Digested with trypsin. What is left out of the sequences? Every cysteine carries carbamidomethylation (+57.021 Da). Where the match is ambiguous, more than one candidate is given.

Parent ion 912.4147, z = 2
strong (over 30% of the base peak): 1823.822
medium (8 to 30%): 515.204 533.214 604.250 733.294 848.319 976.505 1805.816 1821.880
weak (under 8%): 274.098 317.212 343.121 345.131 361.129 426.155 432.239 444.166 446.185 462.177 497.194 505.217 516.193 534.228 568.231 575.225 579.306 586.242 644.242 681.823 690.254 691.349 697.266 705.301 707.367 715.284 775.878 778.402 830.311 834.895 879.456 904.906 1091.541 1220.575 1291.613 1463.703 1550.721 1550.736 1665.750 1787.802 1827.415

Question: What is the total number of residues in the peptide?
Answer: Length: 18 residues.

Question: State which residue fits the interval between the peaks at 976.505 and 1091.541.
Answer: The spacing of 115.036 matches aspartate (D), whose residue mass is 115.027.

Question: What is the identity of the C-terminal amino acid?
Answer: The residue is lysine (K).

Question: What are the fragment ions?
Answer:
317.212 y3
432.239 y4
579.306 y5
707.367 y6
778.402 y7
879.456 y8
976.505 y9
1091.541 y10
1220.575 y11
1291.613 y12
681.823 y13^2
1463.703 y14
1550.736 y15
775.878 y15^2
1665.750 y16
274.098 b3
361.129 b4
462.177 b5
533.214 b6
604.250 b7
733.294 b8
848.319 b9
343.121 b4-H2O
444.166 b5-H2O
515.204 b6-H2O
586.242 b7-H2O
715.284 b8-H2O
830.311 b9-H2O
505.217 a6
705.301 a8
1823.822 precursor

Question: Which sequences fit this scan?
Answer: SADSTAAEDPTAQFDGLK
Est. probability: 0.99

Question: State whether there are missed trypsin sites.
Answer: Missed sites: 0.

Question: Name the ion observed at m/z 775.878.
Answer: At m/z 775.878: y15^2, corresponding to the last 15 residues (STAAEDPTAQFDGLK), charge 2+.